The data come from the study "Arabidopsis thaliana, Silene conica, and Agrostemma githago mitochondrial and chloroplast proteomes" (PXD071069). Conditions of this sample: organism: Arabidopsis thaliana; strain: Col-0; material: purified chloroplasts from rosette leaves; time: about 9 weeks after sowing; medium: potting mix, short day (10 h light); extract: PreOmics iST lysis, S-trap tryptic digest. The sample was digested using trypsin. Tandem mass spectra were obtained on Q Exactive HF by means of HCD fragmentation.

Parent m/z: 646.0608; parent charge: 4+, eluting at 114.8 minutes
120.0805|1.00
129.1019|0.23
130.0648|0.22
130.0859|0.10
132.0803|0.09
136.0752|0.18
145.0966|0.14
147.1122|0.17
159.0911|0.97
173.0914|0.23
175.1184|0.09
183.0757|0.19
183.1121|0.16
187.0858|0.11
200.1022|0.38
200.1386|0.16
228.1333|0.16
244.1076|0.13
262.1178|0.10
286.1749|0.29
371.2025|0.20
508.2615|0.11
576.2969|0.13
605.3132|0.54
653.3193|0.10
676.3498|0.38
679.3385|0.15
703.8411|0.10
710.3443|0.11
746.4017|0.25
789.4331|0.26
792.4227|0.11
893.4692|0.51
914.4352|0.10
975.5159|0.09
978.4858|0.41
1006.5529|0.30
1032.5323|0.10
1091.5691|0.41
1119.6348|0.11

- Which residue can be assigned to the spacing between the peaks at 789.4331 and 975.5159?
  With a residue mass of 186.0793, tryptophan (W) matches the gap of 186.0828.

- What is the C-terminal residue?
  Lysine, written K.

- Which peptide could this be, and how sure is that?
  QVLNESGWFNTGDTGWIAPHHSK, confident, 99%

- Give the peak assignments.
  y1	147.1122
y3	371.2025
y4	508.2615
y5	605.3132
y6	676.3498
y7	789.4331
y8	975.5159
y9	1032.5323
y12 2+	653.3193
y13 2+	703.8411
b2	228.1333
b8	914.4352
y1-H2O	129.1019
y1-NH3	130.0859
b7-H2O	710.3443
a2	200.1386
int GW	244.1076
int FN	262.1178
imm. F	120.0805
imm. W	159.0911

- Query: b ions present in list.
  b2 and b8.

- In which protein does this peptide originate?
  Long-chain-fatty-acid--[acyl-carrier-protein] ligase AEE15, chloroplastic (AAE15, Q8W471, Arabidopsis thaliana), residues 566 to 588 (other genes whose proteins hold it: 1).